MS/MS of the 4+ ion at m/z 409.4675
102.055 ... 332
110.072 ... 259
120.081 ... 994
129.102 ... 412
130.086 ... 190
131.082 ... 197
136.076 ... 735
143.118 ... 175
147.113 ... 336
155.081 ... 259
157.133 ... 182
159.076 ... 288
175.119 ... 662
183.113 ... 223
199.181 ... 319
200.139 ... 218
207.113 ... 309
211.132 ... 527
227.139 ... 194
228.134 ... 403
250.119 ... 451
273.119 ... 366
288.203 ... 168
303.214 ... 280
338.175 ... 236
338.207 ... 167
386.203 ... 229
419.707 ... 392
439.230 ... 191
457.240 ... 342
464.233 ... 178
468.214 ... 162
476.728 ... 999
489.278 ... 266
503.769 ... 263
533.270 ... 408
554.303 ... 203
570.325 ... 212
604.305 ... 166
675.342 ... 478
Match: SANIALINYADGEKR
Posterior probability: 0.99
Mods: none | Precursor mass error: -0.9 ppm | Matched intensity: 57% | Species: Bacillus subtilis
Fragment matches:
102.055 ... 332 "Imm-E"
110.072 ... 259 "unassigned"
120.081 ... 994 "unassigned"
129.102 ... 412 "unassigned"
130.086 ... 190 "unassigned"
131.082 ... 197 "a2"
136.076 ... 735 "Imm-Y"
143.118 ... 175 "unassigned"
147.113 ... 336 "unassigned"
155.081 ... 259 "unassigned"
157.133 ... 182 "unassigned"
159.076 ... 288 "b2"
175.119 ... 662 "y1"
183.113 ... 223 "unassigned"
199.181 ... 319 "unassigned"
200.139 ... 218 "internal-NI-CO"
207.113 ... 309 "unassigned"
211.132 ... 527 "unassigned"
227.139 ... 194 "unassigned"
228.134 ... 403 "internal-NI"
250.119 ... 451 "unassigned"
273.119 ... 366 "b3"
288.203 ... 168 "unassigned"
303.214 ... 280 "y2"
338.175 ... 236 "y6++"
338.207 ... 167 "unassigned"
386.203 ... 229 "b4"
419.707 ... 392 "y7++"
439.230 ... 191 "b5-H2O"
457.240 ... 342 "b5"
464.233 ... 178 "unassigned"
468.214 ... 162 "y8-NH3++"
476.728 ... 999 "y8++"
489.278 ... 266 "y4"
503.769 ... 263 "unassigned"
533.270 ... 408 "y9++"
554.303 ... 203 "unassigned"
570.325 ... 212 "b6"
604.305 ... 166 "y5"
675.342 ... 478 "y6"

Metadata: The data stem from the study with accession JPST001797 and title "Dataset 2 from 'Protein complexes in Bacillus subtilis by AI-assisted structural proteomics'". The sample derives from Bacillus subtilis subsp. subtilis str. 168. Experimental condition: strain: 168; material: cell debris (insoluble fraction); treatment: in-cell crosslinking with DSSO; fraction: SCX 6. Cleaved with trypsin. Which instrument? Q Exactive HF.